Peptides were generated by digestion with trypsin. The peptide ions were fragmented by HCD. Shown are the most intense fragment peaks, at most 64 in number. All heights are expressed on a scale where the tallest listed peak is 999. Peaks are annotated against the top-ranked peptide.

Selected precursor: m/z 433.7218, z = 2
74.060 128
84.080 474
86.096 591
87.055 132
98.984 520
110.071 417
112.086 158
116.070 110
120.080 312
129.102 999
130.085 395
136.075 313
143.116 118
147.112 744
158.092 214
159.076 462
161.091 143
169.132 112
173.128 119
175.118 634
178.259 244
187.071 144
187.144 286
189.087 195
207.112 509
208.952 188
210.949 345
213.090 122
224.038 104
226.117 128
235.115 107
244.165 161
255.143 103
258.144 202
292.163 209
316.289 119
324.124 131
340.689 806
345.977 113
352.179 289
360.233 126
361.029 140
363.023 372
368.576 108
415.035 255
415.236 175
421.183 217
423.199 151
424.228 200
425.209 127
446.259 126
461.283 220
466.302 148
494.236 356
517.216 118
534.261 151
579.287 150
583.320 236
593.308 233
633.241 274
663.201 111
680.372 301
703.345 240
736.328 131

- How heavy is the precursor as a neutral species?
  865.429 Da, calculated as (m/z − 1.00728) × 2.

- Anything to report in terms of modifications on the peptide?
  No, there is none to report.

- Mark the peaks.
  [(147.112, "y1"), (446.259, "y4"), (583.320, "y5"), (292.163, "y5^2"), (680.372, "y6"), (340.689, "y6^2"), (187.071, "b2"), (421.183, "b4"), (129.102, "y1-H2O"), (130.085, "y1-NH3"), (159.076, "a2"), (425.209, "precursor-NH3^2"), (84.080, "immonium K-NH3"), (86.096, "immonium L/I"), (110.071, "immonium H")]

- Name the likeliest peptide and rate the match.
  DAPHDALK, strong, 85%; or another sequence or form, very weak, 15%

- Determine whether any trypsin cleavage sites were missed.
  Missed cleavages: none.

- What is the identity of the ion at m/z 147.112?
  What appears at m/z 147.112 is y1, namely the last residue (K), charge 1+.

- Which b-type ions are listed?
  b2 and b4.

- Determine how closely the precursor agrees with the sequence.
  The error is -0.4 ppm, given a calculated m/z of 433.7220.